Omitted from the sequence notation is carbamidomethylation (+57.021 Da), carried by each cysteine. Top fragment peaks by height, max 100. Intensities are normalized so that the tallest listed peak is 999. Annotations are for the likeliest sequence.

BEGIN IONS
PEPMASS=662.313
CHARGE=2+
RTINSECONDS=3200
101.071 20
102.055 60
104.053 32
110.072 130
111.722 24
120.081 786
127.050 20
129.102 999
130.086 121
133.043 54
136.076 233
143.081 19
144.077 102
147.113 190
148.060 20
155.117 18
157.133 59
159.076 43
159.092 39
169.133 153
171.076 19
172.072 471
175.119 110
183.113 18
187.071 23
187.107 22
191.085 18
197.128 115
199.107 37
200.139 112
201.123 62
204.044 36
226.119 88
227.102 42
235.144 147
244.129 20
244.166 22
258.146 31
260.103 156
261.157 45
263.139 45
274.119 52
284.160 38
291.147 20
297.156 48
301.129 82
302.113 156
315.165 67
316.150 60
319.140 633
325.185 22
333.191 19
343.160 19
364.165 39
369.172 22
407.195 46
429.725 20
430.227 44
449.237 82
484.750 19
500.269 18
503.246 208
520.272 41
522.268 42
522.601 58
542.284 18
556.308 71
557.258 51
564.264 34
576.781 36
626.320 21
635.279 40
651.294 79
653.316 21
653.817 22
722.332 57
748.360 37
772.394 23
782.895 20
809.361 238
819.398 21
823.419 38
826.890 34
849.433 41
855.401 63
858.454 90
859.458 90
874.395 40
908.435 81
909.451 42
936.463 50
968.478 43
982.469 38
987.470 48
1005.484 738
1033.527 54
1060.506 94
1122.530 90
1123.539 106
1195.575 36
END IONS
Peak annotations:
147.11 → y1
261.16 → y2
449.24 → y4
564.26 → y5
651.29 → y6
722.33 → y7
809.36 → y8
908.44 → y9
1005.48 → y10
503.25 → y10(2+)
576.78 → y11(2+)
172.07 → b2
319.14 → b3
129.10 → y1-H2O
130.09 → y1-NH3
244.13 → y2-NH3
987.47 → y10-H2O
301.13 → b3-H2O
302.11 → b3-NH3
144.08 → a2
291.15 → a3
159.08 → int. SA
169.13 → int. PV-CO
187.11 → int. VS
197.13 → int. PV
258.15 → int. VSA
284.16 → int. PVS
557.26 → int. PVSASD
120.08 → imm F
Best candidate: NGFPVSASDTSNK
How sure: high, 99%
Cleavages seen: 10 of 12
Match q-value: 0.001
From protein: MACPF domain-containing protein (NEMVEDRAFT_v1g196264, A7RF42)
Residues: 496-508
Species: Nematostella vectensis
Cleavage: one end was not made by the enzyme
Order not fixed by the main ion series: N1-G2, T10-S11

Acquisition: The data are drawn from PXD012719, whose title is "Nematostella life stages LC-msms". Source organism: Nematostella vectensis. For digestion, trypsin was used. The fragmentation method was HCD, and the measurements were made on Q Exactive.